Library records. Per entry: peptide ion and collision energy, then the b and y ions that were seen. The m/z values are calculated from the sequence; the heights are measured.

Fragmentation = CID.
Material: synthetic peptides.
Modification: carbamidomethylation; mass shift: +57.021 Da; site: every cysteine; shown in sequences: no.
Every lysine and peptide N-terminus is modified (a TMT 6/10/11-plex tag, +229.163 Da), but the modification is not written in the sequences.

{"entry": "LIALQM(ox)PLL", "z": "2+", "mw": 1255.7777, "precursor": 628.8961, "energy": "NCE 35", "peaks": [[245.1860, 2, "y2"], [342.2387, 51, "y3"], [343.2543, 15, "b1"], [456.3383, 11, "b2"], [489.2741, 18, "y4"], [527.3754, 7, "b3"], [617.3327, 8, "y5"], [640.4595, 11, "b4"], [730.4167, 3, "y6"], [768.5181, 25, "b5"], [801.4539, 8, "y7"], [914.5380, 5, "y8"], [915.5535, 100, "b6"]]}

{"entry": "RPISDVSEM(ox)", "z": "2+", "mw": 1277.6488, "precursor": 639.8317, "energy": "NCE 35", "peaks": [[295.0958, 2, "y2"], [382.1279, 3, "y3"], [386.2713, 8, "b1"], [399.7372, 77, "b5^2"], [449.2714, 10, "b6^2"], [481.1963, 6, "y4"], [492.7874, 11, "b7^2"], [557.3087, 100, "b8^2"], [596.2232, 4, "y5"], [683.2552, 2, "y6"], [798.4671, 20, "b5"], [893.3921, 6, "y8"], [897.5355, 9, "b6"], [984.5676, 7, "b7"], [1113.6101, 12, "b8"]]}

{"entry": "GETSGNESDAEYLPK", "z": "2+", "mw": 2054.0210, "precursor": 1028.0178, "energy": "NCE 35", "peaks": [[376.2757, 12, "y1"], [416.2343, 4, "b2"], [473.3285, 100, "y2"], [517.2819, 5, "b3"], [586.4125, 12, "y3"], [604.3140, 5, "b4"], [661.3354, 5, "b5"], [749.4759, 17, "y4"], [775.3784, 13, "b6"], [878.5185, 5, "y5"], [904.4210, 17, "b7"], [949.5556, 54, "y6"], [991.4530, 6, "b8"], [1064.5825, 3, "y7"], [1106.4800, 63, "b9"], [1151.6146, 9, "y8"], [1177.5171, 8, "b10"], [1280.6571, 3, "y9"], [1306.5597, 32, "b11"], [1394.7001, 2, "y10"], [1451.7216, 6, "y11"], [1469.6229, 34, "b12"], [1538.7535, 4, "y12"], [1582.7070, 66, "b13"], [1639.8013, 4, "y13"], [1679.7598, 1, "b14"]]}

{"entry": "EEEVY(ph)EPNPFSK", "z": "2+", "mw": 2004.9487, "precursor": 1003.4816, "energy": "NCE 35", "peaks": [[359.2128, 8, "b1"], [376.2757, 20, "y1"], [459.7660, 3, "y6^2"], [463.3078, 13, "y2"], [488.2554, 18, "b2"], [610.3762, 2, "y3"], [617.2980, 29, "b3"], [645.8021, 1, "y8^2"], [707.4290, 58, "y4"], [716.3664, 20, "b4"], [821.4719, 6, "y5"], [918.5247, 100, "y6"], [959.3961, 45, "b5"], [1047.5673, 8, "y7"], [1088.4386, 45, "b6"], [1185.4915, 3, "b7"], [1290.5969, 12, "y8"], [1299.5343, 34, "b8"], [1389.6653, 15, "y9"], [1518.7079, 1, "y10"], [1543.6555, 3, "b10"], [1630.6875, 8, "b11"], [1647.7505, 4, "y11"]]}